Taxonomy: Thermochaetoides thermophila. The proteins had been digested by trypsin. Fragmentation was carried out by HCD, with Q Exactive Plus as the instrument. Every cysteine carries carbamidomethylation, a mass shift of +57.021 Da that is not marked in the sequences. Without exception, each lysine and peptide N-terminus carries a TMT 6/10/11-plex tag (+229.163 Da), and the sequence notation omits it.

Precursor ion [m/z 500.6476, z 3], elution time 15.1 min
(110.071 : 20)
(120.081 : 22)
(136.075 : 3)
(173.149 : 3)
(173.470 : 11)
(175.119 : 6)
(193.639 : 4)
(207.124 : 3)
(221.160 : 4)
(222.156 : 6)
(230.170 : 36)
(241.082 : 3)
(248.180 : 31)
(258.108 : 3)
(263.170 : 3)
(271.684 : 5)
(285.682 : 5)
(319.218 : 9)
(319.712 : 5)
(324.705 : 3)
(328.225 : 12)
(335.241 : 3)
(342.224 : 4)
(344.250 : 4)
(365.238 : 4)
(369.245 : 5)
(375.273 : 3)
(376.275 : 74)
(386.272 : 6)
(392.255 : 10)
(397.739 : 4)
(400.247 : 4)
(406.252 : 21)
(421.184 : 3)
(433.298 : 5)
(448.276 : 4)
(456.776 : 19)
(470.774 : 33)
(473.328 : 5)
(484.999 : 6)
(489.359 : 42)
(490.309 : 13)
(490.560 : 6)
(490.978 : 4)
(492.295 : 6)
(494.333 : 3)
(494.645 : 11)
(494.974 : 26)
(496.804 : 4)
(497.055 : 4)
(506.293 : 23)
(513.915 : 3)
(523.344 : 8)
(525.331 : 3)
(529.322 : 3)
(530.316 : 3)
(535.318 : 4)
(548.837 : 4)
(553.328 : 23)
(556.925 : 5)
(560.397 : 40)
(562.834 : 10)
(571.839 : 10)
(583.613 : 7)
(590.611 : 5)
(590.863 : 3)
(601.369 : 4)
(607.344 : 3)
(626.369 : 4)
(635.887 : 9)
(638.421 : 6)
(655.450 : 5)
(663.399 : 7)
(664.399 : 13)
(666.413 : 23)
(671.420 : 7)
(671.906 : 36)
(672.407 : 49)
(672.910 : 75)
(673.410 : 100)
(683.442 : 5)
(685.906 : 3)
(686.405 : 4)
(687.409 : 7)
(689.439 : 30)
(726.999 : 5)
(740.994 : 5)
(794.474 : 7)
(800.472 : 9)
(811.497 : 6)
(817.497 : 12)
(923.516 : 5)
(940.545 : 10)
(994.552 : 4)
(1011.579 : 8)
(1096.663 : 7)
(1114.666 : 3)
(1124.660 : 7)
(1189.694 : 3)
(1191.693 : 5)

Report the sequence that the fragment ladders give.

Precursor m/z 500.6476 at 3+ works out to 1498.921 Da neutral mass.

The y ions, taken from the C-terminus, build up from water plus a proton (19.018):
y1 376.275: +357.257 = K(+229.16)
y2 489.359: +113.084 = L/I
y3 560.397: +71.038 = A
y4 689.439: +129.042 = E
y5 817.497: +128.058 = Q
y(n) 1114.666: +297.169 = an unassigned stretch
Remainder from the last y ion to MH+: 385.26 = R with the terminal +229.16

b series read N-terminus first; origin at a proton (1.007):
b1 386.272: +385.265 = R with the terminal +229.16
b(n) 683.442: +297.170 = an unassigned stretch
b(n) 811.497: +128.055 = Q
b(n) 940.545: +129.048 = E
b(n) 1011.579: +71.034 = A
b(n) 1124.660: +113.081 = L/I
End of the b ladder to MH+ - H2O: 357.26 = K(+229.16)

Putting the steps together: R{297.170}QEALK. This is not a full sequence. Each L may be isoleucine.

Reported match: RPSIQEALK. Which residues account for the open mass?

PSI weighs 297.169, for the gap of 297.170.
Peptide mass: 1498.924 Da (calculated).

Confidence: secure, 99%
Ion assignments: 376.275 y1 | 489.359 y2 | 560.397 y3 | 689.439 y4 | 817.497 y5 | 1114.666 y8 | 386.272 b1 | 193.639 b1++ | 285.682 b3++ | 683.442 b4 | 342.224 b4++ | 811.497 b5 | 406.252 b5++ | 940.545 b6 | 470.774 b6++ | 1011.579 b7 | 506.293 b7++ | 1124.660 b8 | 562.834 b8++ | 672.407 y4-NH3 | 800.472 y5-NH3 | 400.247 y5-H2O++ | 1096.663 y8-H2O | 548.837 y8-H2O++ | 553.328 b3-NH3 | 666.413 b4-NH3 | 794.474 b5-NH3 | 397.739 b5-NH3++ | 923.516 b6-NH3 | 994.552 b7-NH3 | 655.450 a4 | 494.645 p-H2O+++ | 494.974 p-NH3+++ | 258.108 QE internal | 230.170 intact tag